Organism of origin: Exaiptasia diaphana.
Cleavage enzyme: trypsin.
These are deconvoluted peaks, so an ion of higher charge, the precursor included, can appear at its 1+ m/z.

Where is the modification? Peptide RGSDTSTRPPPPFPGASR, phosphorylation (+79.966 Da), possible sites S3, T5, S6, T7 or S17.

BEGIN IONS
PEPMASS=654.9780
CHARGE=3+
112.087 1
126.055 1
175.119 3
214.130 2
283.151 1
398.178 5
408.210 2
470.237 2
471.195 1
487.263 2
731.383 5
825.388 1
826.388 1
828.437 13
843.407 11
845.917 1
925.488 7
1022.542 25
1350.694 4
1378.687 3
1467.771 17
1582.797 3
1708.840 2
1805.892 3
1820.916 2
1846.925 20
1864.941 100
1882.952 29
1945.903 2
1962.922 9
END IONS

The ion evidence from y14 at 1467.771 and y15 at 1582.797 matches a modified S3 and not a modification on T5. y14 at 1467.771 and y15 at 1582.797: consistent with S3, not with S6. Checked against y14 at 1467.771 and y15 at 1582.797: S3 fits, no fit for T7. Position of the modification: S3. Written out: RGS(ph)DTSTRPPPPFPGASR.

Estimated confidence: fairly high, 95%
Matched peaks: {"immonium R-NH3": 112.087, "y1": 175.119, "b2": 214.130, "b3-H3PO4": 283.151, "b4-H3PO4": 398.178, "y5-NH3": 470.237, "b8++": 471.195, "y5": 487.263, "y7": 731.383, "y8": 828.437, "b8-H3PO4": 843.407, "b17-H3PO4++": 845.917, "y9": 925.488, "y10": 1022.542, "b13-H3PO4": 1378.687, "y14": 1467.771, "y15": 1582.797, "y17-H3PO4": 1708.840, "precursor": 1962.922}